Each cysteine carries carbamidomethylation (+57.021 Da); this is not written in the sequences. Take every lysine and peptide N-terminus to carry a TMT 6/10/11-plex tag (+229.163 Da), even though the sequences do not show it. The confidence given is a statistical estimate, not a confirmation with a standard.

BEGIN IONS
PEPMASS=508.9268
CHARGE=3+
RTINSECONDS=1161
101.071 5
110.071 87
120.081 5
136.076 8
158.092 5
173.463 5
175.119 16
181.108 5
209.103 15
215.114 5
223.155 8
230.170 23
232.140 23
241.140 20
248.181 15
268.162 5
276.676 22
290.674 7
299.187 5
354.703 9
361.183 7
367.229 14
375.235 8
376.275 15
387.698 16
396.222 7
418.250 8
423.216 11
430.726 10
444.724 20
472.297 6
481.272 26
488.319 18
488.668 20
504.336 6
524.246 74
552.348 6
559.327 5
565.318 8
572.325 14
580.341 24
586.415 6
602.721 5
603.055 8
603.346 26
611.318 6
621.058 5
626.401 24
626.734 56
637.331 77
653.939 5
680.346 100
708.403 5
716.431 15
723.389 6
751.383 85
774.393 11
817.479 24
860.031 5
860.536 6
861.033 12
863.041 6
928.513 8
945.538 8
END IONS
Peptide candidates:
- STFDAHIYEGR	near certain
Modified residues: only the fixed ones
Theoretical neutral mass: 1523.7571 Da
Precursor error: +0.9 ppm
Share of listed intensity explained: 55%
Neutral mass: 1523.759 Da
Fragment assignments:
ion	m/z
imm H	110.07
imm F	120.08
imm Y	136.08
y1-17	158.09
y1	175.12
int AH-28	181.11
int AH	209.10
y2-17	215.11
intact tag	230.17
y2	232.14
y3	361.18
y6^2+	387.70
b2	418.25
y7^2+	423.22
b6^2+	444.72
y4	524.25
b3	565.32
y5	637.33
b4	680.35
a5	723.39
b5	751.38
y6	774.39

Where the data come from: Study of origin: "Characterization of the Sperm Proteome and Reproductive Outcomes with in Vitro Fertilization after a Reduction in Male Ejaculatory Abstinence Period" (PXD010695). Source species: Homo sapiens. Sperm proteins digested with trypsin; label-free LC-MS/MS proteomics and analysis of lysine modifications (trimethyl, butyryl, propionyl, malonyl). The sample: material: sperm from semen; clinical group: normal. The proteins underwent trypsin digestion. Peptides were fragmented with HCD and the spectra were recorded on Orbitrap Fusion.